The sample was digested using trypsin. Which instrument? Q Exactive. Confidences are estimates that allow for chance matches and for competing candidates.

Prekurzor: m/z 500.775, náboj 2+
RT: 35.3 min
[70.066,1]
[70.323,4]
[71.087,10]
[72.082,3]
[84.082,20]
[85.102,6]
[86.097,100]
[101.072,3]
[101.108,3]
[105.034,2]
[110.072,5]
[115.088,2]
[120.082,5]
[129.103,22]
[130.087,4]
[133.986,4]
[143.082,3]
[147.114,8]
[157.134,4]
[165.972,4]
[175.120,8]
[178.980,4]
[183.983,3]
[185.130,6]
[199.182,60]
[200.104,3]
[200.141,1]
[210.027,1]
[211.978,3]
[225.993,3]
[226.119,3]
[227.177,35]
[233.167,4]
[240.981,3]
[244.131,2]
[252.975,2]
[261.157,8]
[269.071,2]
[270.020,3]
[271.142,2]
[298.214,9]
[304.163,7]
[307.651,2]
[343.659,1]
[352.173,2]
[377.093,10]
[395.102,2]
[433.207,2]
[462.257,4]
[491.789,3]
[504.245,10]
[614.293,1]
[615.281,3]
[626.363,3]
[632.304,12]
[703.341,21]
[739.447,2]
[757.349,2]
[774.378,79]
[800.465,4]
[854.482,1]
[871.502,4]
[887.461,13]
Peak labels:
| m/z | ion |
|---|---|
| 175.120 | y1+ |
| 304.163 | y2+ |
| 433.207 | y3+ |
| 504.245 | y4+ |
| 632.304 | y5+ |
| 703.341 | y6+ |
| 352.173 | y6++ |
| 774.378 | y7+ |
| 887.461 | y8+ |
| 227.177 | b2+ |
| 298.214 | b3+ |
| 614.293 | y5-H2O+ |
| 615.281 | y5-NH3+ |
| 307.651 | y5-H2O++ |
| 343.659 | y6-NH3++ |
| 757.349 | y7-NH3+ |
| 199.182 | a2+ |
| 115.088 | int(AA-CO) |
| 143.082 | int(AA) |
| 157.134 | int(LA-CO) |
| 185.130 | int(LA) |
| 200.104 | int(AQ) |
| 271.142 | int(AAQ) |
| 86.097 | Imm-L/I |
| 101.072 | Imm-Q |
Proposed sequence: ILAAQAEER
Conf.: 99%
Formula: C42H73N13O15
Bonds covered: 8 of 8
Measured neutral mass: 999.535 Da
Residues whose order the peaks leave open: none
Looks chimeric with: KALNQAINK [z=2] - y1+ 147.114, b2+ 200.141, y2+ 261.157, b6+ 626.363, b7+ 739.447, y7+ 800.465, y8+ 871.502